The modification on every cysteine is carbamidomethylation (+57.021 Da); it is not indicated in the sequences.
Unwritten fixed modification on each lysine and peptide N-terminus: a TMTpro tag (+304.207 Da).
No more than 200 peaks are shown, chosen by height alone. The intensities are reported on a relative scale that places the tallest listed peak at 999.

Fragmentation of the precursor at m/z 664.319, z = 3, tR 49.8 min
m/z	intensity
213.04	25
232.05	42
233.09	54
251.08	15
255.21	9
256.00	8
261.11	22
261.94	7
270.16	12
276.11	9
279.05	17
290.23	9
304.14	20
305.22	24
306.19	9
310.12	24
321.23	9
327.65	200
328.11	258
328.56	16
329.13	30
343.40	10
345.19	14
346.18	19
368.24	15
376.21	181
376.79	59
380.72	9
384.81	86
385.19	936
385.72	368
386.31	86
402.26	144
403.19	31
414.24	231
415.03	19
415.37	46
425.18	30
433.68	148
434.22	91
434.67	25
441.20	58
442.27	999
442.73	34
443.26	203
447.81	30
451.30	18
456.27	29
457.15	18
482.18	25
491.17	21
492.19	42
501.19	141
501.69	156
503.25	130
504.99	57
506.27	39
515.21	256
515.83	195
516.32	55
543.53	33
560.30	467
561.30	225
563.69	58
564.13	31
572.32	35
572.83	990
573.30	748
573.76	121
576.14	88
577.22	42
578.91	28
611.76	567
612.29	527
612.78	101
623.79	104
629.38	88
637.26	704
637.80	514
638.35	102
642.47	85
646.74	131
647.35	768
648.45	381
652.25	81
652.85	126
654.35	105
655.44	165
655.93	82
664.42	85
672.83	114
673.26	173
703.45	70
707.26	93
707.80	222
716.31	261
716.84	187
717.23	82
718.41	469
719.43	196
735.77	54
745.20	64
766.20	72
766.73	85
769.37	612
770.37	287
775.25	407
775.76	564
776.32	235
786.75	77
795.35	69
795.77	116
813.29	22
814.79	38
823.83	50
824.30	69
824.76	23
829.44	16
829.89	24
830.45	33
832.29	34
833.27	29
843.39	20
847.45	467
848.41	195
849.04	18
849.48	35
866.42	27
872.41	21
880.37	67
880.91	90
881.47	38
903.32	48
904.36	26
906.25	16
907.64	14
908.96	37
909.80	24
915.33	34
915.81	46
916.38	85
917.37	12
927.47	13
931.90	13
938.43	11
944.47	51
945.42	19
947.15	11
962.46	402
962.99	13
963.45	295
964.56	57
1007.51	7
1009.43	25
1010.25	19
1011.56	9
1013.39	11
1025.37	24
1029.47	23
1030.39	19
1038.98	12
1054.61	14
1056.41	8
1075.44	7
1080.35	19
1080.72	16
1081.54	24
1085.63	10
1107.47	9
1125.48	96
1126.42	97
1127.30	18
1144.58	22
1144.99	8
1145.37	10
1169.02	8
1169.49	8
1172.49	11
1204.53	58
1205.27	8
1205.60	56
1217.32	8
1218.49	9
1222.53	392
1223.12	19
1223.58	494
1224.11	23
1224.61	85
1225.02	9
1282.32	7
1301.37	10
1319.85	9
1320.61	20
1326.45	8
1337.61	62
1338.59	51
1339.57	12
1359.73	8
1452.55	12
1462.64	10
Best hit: HPDDPYDEASGTGLGR (confidence 99%)
PTMs: only the fixed ones; Formula: C78[13C]7H128N22[15N]2O31; Monoisotopic mass: 1989.9353 Da; Share of listed intensity explained: 54%; Bonds covered: 14 of 15; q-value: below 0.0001; Protein match: Glyoxalase-like domain-containing protein (KY5_4735c, A0A291QE69); Protein's organism: Streptomyces formicae; Neutral mass: 1989.935 Da; Order taken from the database: P2-D3
Fragment ions: 232.05 y2; 402.26 y4; 503.25 y5; 560.30 y6; 647.35 y7; 718.41 y8; 847.45 y9; 962.46 y10; 1125.48 y11; 1222.53 y12; 611.76 y12^2+; 1337.61 y13; 775.76 y15^2+; 442.27 b1; 654.35 b3; 327.65 b3^2+; 769.37 b4; 866.42 b5; 433.68 b5^2+; 1029.47 b6; 515.21 b6^2+; 1144.58 b7; 572.83 b7^2+; 637.26 b8^2+; 673.26 b9^2+; 716.31 b10^2+; 795.77 b12^2+; 823.83 b13^2+; 880.91 b14^2+; 908.96 b15^2+; 629.38 y7-H2O; 944.47 y10-H2O; 1204.53 y12-H2O; 1320.61 y13-NH3; 1126.42 b7-H2O; 414.24 a1; 385.19 b4^2+ or y4-NH3; 403.19 y4 isotope; 561.30 y6 isotope; 648.45 y7 isotope; 719.43 y8 isotope; 770.37 b4 isotope; 945.42 y10-H2O isotope; 1030.39 b6 isotope; 1127.30 b7-H2O isotope; 1338.59 y13 isotope

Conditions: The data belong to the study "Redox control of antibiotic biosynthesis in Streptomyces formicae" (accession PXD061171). Organism: Streptomyces formicae. The sample: material: whole-cell biomass; medium: SFM agar; time: 5 days growth. Enzyme: trypsin. These are CID spectra acquired on Orbitrap Eclipse. Fragment tolerance: 0.5 m/z.